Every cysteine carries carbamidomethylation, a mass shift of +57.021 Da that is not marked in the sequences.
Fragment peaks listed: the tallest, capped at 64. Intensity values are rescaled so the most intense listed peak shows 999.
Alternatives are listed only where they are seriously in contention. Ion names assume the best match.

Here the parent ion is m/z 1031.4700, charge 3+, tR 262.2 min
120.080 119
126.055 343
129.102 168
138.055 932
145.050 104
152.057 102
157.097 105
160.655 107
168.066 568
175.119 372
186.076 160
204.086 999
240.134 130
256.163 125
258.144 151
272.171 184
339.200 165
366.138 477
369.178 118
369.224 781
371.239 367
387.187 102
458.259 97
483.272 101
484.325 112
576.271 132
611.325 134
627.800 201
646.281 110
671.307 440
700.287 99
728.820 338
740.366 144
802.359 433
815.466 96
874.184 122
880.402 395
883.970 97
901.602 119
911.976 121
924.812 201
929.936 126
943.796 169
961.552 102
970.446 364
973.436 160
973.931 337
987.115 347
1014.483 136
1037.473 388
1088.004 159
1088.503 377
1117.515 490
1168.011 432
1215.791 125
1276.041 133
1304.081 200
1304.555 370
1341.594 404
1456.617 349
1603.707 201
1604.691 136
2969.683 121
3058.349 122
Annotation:
369.22  y3
1117.52  y9
671.31  y11 2+
802.36  y13 2+
1168.01  y21 2+
1341.59  y11
880.40  y15 2+
1037.47  y19 2+
1088.50  y20 2+ iso1
175.12  y1
970.45  y8
1456.62  y12
728.82  y12 2+
1603.71  y13
627.80  y10 2+
1304.08  y24 2+
272.17  y2
129.10  a2
339.20  b4-H2O
1088.00  y20 2+
258.14  internal GVT
740.37  y6
611.33  y5
240.13  internal GVT-H2O
929.94  y16 2+
256.16  b3
120.08  F immonium
157.10  b2
387.19  internal GVTE
483.27  y4
Candidate peptides:
1. VGVTEGSQCTGASVGVFN[+0.9840]SHFTEEQNPPR | 99%
Molecular formula: C130H198N38O48S
Monoisotopic mass: 3091.3941 Da
Matched intensity: 51%
Source protein: Centrosome-associated protein ALMS1 (ALMS1, Q8TCU4)
Precursor neutral mass: 3091.388 Da

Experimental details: The sample material stems from Homo sapiens. The sample: material: ejaculated spermatozoa. Proteolysis was carried out with trypsin. The fragmentation method was HCD.